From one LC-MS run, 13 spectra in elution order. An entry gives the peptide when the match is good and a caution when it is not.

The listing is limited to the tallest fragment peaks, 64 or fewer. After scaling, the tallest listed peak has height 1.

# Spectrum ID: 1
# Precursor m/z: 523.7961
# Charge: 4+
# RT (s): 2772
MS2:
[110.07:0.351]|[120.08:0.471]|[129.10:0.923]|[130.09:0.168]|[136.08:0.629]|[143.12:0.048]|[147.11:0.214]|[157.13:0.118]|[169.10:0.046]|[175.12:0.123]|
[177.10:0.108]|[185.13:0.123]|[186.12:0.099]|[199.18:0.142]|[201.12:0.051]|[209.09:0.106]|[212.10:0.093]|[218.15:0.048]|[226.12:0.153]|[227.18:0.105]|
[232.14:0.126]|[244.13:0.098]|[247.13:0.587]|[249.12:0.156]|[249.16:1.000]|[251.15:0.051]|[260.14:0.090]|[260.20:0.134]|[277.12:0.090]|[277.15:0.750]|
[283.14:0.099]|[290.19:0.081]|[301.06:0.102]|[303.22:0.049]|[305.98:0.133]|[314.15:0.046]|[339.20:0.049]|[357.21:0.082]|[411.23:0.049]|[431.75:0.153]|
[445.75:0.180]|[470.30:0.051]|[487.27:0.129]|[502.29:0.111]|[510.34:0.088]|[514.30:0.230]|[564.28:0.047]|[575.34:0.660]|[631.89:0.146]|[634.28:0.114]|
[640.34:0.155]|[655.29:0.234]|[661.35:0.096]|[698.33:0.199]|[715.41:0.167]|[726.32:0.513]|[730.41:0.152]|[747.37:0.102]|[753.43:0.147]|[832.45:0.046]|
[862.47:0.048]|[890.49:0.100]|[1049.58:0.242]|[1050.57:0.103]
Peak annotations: Imm-H = 110.07, y1-H2O = 129.10, y1-NH3 = 130.09, Imm-Y = 136.08, y1 = 147.11, y2-NH3 = 201.12, y2 = 218.15, b2-H2O = 226.12, b2 = 244.13, int. PNA = 283.14, b3-H2O = 339.20, b3 = 357.21, y8-NH3 2+ = 411.23, b4 = 470.30, y14 3+ = 487.27, b6 = 730.41, y10 = 1049.58
Top candidate: DKLIYPNAKPNN[Deamidated]AHIALAK
Probability: 45%
Competing matches: DKLIYPNAKPN[Deamidated]NAHIALAK (30%)
The fragments leave the site open.
Observed mass: 2091.155 Da

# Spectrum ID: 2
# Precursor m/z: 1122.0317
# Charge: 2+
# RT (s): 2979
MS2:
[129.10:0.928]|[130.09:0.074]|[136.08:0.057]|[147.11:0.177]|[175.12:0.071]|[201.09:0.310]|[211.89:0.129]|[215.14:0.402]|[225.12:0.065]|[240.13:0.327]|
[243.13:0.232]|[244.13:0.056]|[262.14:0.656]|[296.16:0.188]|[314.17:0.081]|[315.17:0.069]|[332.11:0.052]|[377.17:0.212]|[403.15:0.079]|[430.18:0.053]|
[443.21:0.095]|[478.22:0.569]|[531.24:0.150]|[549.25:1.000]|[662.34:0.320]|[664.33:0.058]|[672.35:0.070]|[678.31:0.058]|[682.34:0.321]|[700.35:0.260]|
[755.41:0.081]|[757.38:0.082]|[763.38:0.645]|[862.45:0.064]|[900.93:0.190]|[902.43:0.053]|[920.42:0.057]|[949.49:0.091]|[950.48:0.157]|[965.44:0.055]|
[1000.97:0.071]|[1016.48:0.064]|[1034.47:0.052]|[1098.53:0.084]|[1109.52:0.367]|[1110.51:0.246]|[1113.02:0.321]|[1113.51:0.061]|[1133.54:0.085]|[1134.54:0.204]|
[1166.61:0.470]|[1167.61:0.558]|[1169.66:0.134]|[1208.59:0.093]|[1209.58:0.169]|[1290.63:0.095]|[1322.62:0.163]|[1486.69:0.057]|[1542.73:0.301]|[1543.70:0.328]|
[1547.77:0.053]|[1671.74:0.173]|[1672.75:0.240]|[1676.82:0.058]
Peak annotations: y1-H2O = 129.10, y1-NH3 = 130.09, Imm-Y = 136.08, y1 = 147.11, int. AE = 201.09, a2 = 215.14, b2-H2O = 225.12, b2 = 243.13, y2-H2O = 244.13, y2 = 262.14, b3-H2O = 296.16, b3 = 314.17, int. KEG = 315.17, int. TDD = 332.11, y3 = 377.17, int. ATDD = 403.15, b4 = 443.21, y4 = 478.22, y5-H2O = 531.24, y5 = 549.25, y6 = 662.34, b6-H2O = 682.34, b6 = 700.35, b7 = 757.38, y7 = 763.38, y8 = 862.45, b8-H2O = 902.43, b8 = 920.42, y9 = 949.49, y9 M+1 = 950.48, b9-H2O = 1016.48, b9 = 1034.47, y10 = 1109.52, prec-NH3 2+ = 1113.02, b10 = 1133.54, b10 M+1 = 1134.54, y11 = 1208.59, y12 = 1322.62, y14 = 1542.73, y15 = 1671.74, y15 M+1 = 1672.75
Top candidate: EIAEKEGYNVC[Carbamidomethyl]SVTIATDDK with an M+1 precursor
Probability: 95%
Competing matches: EIAEKEGYN[Deamidated]VC[Carbamidomethyl]SVTIATDDK (5%)
Deamidation and a 13C precursor both add about 1 Da.
Modifications: carbamidomethylation on C11 | Matched intensity: 73% | Observed mass: 2242.049 Da (M+1 peak)

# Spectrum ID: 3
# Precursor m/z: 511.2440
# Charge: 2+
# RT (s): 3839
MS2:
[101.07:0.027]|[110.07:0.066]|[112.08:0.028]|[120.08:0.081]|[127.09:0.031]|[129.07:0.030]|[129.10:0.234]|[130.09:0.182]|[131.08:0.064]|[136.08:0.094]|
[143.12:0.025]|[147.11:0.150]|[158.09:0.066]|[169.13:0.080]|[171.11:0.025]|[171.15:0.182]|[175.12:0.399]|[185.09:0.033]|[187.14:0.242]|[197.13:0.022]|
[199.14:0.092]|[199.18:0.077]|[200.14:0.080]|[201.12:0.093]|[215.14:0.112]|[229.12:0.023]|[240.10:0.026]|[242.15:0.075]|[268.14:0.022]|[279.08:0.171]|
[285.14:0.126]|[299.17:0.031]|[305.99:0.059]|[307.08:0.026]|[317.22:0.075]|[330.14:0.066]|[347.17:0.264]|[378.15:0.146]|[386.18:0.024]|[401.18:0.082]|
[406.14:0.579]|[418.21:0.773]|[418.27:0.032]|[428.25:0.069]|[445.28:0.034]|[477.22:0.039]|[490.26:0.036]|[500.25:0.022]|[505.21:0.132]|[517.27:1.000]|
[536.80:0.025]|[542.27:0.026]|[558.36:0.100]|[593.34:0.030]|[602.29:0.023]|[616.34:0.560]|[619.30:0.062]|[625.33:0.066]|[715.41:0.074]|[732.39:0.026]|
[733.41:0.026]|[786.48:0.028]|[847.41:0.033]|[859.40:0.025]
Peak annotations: int. AG-CO = 101.07, int. AG = 129.07, Imm-Y = 136.08, int. VA-CO = 143.12, y1-NH3 = 158.09, int. VA = 171.11, int. VV-CO = 171.15, y1 = 175.12, int. VV = 199.14, a2 = 279.08, b2 = 307.08, y3-NH3 = 330.14, y3 = 347.17, a3 = 378.15, y4-NH3 = 401.18, b3 = 406.14, y4 = 418.21, a4 = 477.22, y5-NH3 = 500.25, b4 = 505.21, y5 = 517.27, y6 = 616.34, y7 = 715.41
Top candidate: C[Pyro-carbamidomethyl]YVVVAGDR
Probability: 75%
Observed mass: 1020.473 Da

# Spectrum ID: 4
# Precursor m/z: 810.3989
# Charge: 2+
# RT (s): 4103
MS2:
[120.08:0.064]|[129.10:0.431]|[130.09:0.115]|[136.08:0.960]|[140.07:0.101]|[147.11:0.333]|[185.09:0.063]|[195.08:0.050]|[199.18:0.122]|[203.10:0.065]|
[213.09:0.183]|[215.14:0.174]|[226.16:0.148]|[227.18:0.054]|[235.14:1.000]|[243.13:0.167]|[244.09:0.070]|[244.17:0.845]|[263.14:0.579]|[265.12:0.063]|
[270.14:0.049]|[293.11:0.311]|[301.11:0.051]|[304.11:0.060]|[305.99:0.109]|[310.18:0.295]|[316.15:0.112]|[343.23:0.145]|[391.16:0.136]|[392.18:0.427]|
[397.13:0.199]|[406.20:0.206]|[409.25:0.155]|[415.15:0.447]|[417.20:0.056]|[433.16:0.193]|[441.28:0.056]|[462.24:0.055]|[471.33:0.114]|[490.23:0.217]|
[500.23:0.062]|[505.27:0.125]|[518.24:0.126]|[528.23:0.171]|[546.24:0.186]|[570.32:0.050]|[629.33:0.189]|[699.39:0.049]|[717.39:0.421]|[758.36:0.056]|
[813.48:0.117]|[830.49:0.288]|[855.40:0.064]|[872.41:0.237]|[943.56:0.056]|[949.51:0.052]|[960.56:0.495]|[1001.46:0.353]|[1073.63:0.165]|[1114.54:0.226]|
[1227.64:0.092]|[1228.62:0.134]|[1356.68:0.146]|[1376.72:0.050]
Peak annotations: y1-H2O = 129.10, y1-NH3 = 130.09, Imm-Y = 136.08, y1 = 147.11, int. LL-CO = 199.18, int. EL-CO = 215.14, int. LL = 227.18, a2 = 235.14, int. EL = 243.13, int. EN = 244.09, b2 = 263.14, int. YE-CO = 265.12, int. YE = 293.11, int. NEG = 301.11, y2 = 310.18, b3 = 392.18, int. YEL = 406.20, y3 = 409.25, b4 = 505.27, y5 = 629.33, y6 = 758.36, y7-NH3 = 855.40, y7 = 872.41, y8 = 1001.46, y9 = 1114.54, y10 = 1227.64, y11 = 1356.68
Top candidate: VYELLENEGYVYK with an M+1 precursor
Probability: 90%
Modifications: none | Matched intensity: 54% | Observed mass: 1618.783 Da (M+1 peak)

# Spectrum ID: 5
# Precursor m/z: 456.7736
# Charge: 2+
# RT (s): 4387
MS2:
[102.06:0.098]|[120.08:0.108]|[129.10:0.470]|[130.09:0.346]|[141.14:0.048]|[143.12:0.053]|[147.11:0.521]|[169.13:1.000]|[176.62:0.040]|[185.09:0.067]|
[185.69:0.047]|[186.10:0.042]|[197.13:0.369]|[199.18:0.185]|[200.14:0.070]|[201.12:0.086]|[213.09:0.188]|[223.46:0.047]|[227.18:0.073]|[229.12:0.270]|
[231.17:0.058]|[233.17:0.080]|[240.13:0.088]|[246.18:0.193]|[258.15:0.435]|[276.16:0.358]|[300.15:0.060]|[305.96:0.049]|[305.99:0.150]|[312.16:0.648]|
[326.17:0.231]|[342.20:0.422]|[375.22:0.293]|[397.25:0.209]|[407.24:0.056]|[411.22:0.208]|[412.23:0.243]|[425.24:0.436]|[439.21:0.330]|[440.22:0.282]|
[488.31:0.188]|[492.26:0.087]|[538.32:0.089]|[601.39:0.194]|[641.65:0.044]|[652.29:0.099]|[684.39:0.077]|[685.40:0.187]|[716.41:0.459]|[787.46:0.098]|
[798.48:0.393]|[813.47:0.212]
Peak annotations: Imm-E = 102.06, y1-H2O = 129.10, y1-NH3 = 130.09, y1 = 147.11, a2 = 169.13, b2 = 197.13, int. LL-CO = 199.18, int. DL-CO = 201.12, int. LL = 227.18, int. DL = 229.12, y2-H2O = 258.15, y2 = 276.16, int. ADL = 300.15, b3 = 312.16, int. DLL = 342.20, y3 = 375.22, a4 = 397.25, b4 = 425.24, y4 = 488.31, b5 = 538.32, y5 = 601.39, y6 = 716.41, y7 = 787.46
Top candidate: [Delta:H(2)C(2)]-VADLLVEK
Probability: 85%
Modifications: an acetaldehyde adduct on the N-terminus | Matched intensity: 66% | Observed mass: 911.533 Da

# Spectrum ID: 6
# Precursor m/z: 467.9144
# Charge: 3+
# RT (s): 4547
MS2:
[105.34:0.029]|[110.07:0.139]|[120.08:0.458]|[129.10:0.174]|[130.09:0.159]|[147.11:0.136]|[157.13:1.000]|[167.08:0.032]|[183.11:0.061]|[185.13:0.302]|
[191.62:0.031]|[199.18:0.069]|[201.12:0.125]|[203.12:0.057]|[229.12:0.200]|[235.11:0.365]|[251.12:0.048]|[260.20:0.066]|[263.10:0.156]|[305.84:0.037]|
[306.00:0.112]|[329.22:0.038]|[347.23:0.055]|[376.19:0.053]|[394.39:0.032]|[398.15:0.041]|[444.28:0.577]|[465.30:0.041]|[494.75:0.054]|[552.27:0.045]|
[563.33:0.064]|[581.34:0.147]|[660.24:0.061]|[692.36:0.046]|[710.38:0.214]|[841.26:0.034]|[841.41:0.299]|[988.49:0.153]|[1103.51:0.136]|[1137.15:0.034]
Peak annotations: Imm-H = 110.07, Imm-F = 120.08, y1-H2O = 129.10, y1-NH3 = 130.09, y1 = 147.11, a2 = 157.13, int. SL-H2O = 183.11, b2 = 185.13, int. SL = 201.12, int. ID = 229.12, int. DF-CO = 235.11, y2 = 260.20, int. DF = 263.10, y3-H2O = 329.22, y3 = 347.23, int. IDF = 376.19, int. MEH = 398.15, y4 = 444.28, y8 2+ = 494.75, y9 2+ = 552.27, y5-H2O = 563.33, y5 = 581.34, y6 = 710.38, y7 = 841.41, y8 = 988.49, y9 = 1103.51
Top candidate: ALIDFMEHPSLK with an M+1 precursor
Probability: 99%
Modifications: none | Matched intensity: 89% | Observed mass: 1400.721 Da (M+1 peak)

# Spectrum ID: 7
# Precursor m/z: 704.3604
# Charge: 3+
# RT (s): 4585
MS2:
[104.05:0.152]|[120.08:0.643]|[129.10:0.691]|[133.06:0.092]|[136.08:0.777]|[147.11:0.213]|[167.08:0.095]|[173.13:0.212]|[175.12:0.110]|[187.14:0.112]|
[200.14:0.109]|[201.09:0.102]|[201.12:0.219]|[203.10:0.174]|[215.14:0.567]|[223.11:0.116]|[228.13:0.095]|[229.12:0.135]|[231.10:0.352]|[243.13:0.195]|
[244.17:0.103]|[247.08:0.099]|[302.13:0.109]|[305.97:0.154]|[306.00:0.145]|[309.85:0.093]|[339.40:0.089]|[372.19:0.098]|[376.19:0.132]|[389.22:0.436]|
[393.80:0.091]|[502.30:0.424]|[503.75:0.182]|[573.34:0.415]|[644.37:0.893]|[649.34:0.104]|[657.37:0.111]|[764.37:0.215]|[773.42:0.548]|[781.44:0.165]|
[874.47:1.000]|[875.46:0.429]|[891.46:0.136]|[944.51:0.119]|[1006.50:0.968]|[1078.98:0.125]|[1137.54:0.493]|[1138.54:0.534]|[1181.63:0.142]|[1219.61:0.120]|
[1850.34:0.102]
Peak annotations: Imm-M = 104.05, y1-H2O = 129.10, y1 = 147.11, y2-H2O = 200.14, int. EA = 201.09, y2-NH3 = 201.12, int. TE-CO = 203.10, a2 = 215.14, int. NI = 228.13, int. TE = 231.10, b2 = 243.13, int. DM = 247.08, int. TEA = 302.13, y4-NH3 = 372.19, y4 = 389.22, y5 = 502.30, b9 2+ = 503.75, y6 = 573.34, y7 = 644.37, y8 = 773.42, y9 = 874.47, b8 = 891.46, b9 = 1006.50, b10 = 1137.54, b10 M+1 = 1138.54, y12 = 1219.61
Top candidate: IENINHAVDMVTEAAINGAK with an M+1 precursor
Probability: 99%
Modifications: none | Matched intensity: 67% | Observed mass: 2110.059 Da (M+1 peak)

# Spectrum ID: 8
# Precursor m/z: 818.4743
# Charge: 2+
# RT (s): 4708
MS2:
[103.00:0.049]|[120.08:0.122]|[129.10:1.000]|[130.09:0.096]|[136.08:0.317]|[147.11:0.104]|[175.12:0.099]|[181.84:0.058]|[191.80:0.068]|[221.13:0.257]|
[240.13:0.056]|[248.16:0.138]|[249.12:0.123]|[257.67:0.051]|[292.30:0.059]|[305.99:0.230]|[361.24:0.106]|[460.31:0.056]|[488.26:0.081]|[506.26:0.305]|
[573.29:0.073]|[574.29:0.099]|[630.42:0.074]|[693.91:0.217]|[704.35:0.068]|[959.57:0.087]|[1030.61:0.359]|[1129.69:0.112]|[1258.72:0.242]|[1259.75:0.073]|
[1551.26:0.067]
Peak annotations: Imm-F = 120.08, y1-H2O = 129.10, y1-NH3 = 130.09, y1 = 147.11, a2 = 221.13, y2 = 248.16, b2 = 249.12, y3 = 361.24, y4 = 460.31, b4-H2O = 488.26, b4 = 506.26, y6 = 630.42, y13 2+ = 693.91, y9 = 959.57, y10 = 1030.61, y11 = 1129.69, y12 = 1258.72
Top candidate: TFKEVADITGIVLTK with an M+1 precursor
Probability: 99%
Modifications: none | Matched intensity: 72% | Observed mass: 1634.934 Da (M+1 peak)

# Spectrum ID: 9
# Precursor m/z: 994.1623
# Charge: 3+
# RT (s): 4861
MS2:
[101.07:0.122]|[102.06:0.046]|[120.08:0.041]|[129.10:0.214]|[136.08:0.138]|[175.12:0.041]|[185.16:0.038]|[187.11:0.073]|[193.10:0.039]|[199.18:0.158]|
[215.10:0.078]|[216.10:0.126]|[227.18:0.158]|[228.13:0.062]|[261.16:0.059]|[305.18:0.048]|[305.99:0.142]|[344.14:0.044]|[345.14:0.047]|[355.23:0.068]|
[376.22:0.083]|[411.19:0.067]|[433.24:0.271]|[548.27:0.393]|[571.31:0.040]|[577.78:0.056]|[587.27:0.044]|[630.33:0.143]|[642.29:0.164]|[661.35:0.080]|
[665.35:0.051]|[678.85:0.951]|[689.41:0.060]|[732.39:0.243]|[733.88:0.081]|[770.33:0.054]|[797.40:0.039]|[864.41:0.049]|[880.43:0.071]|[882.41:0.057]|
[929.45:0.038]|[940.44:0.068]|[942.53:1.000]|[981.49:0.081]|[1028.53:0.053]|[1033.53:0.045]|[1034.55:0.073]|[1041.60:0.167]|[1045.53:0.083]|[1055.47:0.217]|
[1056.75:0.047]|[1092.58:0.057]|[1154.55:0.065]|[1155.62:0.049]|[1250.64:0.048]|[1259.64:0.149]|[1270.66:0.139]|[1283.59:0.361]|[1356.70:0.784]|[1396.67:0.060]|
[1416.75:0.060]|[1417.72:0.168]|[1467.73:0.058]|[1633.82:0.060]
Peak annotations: Imm-Q = 101.07, Imm-E = 102.06, y1-H2O = 129.10, Imm-Y = 136.08, y2-NH3 = 187.11, a2 = 193.10, int. DV = 215.10, int. SGA = 216.10, int. VQ = 228.13, y3 = 305.18, int. DVE = 344.14, int. ESGA = 345.14, y4 = 376.22, int. PPES = 411.19, b10 2+ = 577.78, y13 2+ = 630.33, b11 2+ = 642.29, y14 2+ = 678.85, y7 = 689.41, y15-H2O 2+ = 733.88, b6 = 770.33, b8 = 940.44, b9 = 1055.47, b10 = 1154.55, y13 = 1259.64, b11 = 1283.59, y14 = 1356.70, b12 = 1396.67, y15-NH3 = 1467.73
Top candidate: GYYKEEGLDVEIVQPPESGAETLVATGK with an M+1 precursor
Probability: 60%
Competing matches: GYYKEEGLDVEIVQ[Deamidated]PPESGAETLVATGK (25%)
Deamidation and a 13C precursor both add about 1 Da.
Observed mass: 2979.465 Da (M+1 peak)

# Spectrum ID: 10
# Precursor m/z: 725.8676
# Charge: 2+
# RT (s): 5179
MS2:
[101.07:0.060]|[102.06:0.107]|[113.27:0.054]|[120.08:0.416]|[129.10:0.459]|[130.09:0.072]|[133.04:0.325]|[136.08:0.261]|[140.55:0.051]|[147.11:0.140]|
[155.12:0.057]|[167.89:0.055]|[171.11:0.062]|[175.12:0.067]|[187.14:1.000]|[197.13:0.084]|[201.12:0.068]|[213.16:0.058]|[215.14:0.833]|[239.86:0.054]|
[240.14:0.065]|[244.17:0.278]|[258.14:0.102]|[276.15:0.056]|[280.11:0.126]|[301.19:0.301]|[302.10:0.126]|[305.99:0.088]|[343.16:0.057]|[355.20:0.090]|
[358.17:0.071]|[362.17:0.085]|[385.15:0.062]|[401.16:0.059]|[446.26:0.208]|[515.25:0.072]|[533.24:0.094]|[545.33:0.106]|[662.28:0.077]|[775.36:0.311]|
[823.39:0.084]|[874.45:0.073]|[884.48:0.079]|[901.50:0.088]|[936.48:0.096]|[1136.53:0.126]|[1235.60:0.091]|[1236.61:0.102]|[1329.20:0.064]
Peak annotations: Imm-E = 102.06, Imm-F = 120.08, y1-H2O = 129.10, y1-NH3 = 130.09, Imm-C(cam) = 133.04, y1 = 147.11, a2 = 187.14, b2-H2O = 197.13, int. LV = 213.16, b2 = 215.14, y2 = 244.17, y3-H2O = 355.20, int. VDF = 362.17, y4 = 533.24, y5 = 662.28, y6 = 775.36, y9 = 1136.53, y10 = 1235.60, y10 M+1 = 1236.61
Top candidate: TLVDFVLEC[Carbamidomethyl]EPK with an M+1 precursor
Probability: 99%
Modifications: carbamidomethylation on C9 | Matched intensity: 63% | Observed mass: 1449.721 Da (M+1 peak)

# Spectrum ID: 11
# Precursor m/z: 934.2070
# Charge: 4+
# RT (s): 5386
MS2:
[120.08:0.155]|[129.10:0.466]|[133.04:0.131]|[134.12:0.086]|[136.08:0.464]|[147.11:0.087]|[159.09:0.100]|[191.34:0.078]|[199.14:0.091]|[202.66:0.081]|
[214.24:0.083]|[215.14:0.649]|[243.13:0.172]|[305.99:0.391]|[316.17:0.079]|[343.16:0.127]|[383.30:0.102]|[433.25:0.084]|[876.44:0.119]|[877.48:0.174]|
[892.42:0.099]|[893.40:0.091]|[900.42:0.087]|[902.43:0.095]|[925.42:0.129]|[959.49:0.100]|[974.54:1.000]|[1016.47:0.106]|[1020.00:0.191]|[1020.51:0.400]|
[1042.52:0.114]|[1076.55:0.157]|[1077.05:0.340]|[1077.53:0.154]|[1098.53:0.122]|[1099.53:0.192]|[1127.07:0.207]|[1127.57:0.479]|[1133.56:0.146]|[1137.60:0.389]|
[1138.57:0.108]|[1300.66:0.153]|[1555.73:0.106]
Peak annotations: Imm-F = 120.08, Imm-C(cam) = 133.04, Imm-Y = 136.08, a2 = 215.14, b2 = 243.13, y15 2+ = 876.44, y8 = 877.48, b8-H2O = 902.43, y9 = 974.54, b9-H2O = 1016.47, y18 2+ = 1020.00, y19 2+ = 1076.55, y19 2+ M+1 = 1077.05, y20 2+ = 1127.07, y20 2+ M+1 = 1127.57, b10 = 1133.56, y10 = 1137.60, y11 = 1300.66
Top candidate: EIAEKEGYNVC[Carbamidomethyl]SVTIATDDKAHYYPGASNFIIR with an M+2 precursor
Probability: 90%
Modifications: carbamidomethylation on C11 | Matched intensity: 59% | Observed mass: 3732.799 Da (M+2 peak)

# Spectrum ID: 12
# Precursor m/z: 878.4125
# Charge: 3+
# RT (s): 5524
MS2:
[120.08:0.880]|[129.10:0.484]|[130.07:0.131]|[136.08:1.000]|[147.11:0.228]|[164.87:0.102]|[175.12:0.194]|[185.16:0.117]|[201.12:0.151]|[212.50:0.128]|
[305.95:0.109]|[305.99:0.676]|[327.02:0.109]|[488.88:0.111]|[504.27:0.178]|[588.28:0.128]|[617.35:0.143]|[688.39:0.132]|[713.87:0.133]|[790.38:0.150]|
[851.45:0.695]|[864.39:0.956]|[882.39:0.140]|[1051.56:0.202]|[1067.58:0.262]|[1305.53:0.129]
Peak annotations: Imm-F = 120.08, y1-H2O = 129.10, Imm-Y = 136.08, y1 = 147.11, int. SI = 201.12, y4 = 504.27, y5 = 617.35, y6 = 688.39, y7 = 851.45, b15-H2O 2+ = 882.39, y9 = 1051.56, b11 = 1305.53
Top candidate: HTPLDEYGNYDFESIYAIDLEK with an M+1 precursor
Probability: 90%
Modifications: none | Matched intensity: 57% | Observed mass: 2632.216 Da (M+1 peak)

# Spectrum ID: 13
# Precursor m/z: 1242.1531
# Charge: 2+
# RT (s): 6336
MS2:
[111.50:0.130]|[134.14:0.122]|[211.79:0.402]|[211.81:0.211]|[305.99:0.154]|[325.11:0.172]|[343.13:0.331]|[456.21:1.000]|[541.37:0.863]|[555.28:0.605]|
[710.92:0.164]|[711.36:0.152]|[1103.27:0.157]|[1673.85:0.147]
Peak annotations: b3-H2O = 325.11, b3 = 343.13, b4 = 456.21, y5 = 541.37, b5 = 555.28, b7 = 711.36
Top candidate: [Carbamyl]-DSPLVVGVGEGENFIASDIPALLK
Probability: 40%
Observed mass: 2482.292 Da

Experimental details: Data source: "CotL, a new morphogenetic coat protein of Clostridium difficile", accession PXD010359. organism=Clostridioides difficile 630. Enzyme used for proteolysis: trypsin. Instrument used: Q Exactive HF. Fragmentation used: HCD.